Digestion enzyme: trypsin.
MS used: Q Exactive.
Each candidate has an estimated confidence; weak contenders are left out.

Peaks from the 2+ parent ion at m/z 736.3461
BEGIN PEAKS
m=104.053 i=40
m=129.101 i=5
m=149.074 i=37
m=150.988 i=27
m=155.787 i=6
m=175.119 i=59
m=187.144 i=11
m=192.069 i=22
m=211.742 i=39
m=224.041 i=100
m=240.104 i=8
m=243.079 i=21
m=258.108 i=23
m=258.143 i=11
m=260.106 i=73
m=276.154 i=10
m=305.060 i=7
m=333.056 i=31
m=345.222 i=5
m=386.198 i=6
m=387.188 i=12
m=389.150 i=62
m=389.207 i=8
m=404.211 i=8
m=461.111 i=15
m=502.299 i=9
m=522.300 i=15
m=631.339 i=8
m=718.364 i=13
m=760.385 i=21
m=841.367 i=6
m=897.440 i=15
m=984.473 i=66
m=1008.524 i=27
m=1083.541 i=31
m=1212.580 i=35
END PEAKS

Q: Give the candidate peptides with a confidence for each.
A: MQEVSHEEIVDR - very strong, 99%

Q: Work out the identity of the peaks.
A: 260.106 [b2]; 984.473 [y8]; 389.150 [b3]; 175.119 [y1]; 104.053 [imm M]; 1212.580 [y10]; 1083.541 [y9]; 258.108 [internal-QE]; 760.385 [y6]; 243.079 [b2-NH3]; 897.440 [y7]; 502.299 [y4]; 631.339 [y5]

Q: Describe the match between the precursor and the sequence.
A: We calculate m/z 736.3459, so the error is +0.2 ppm.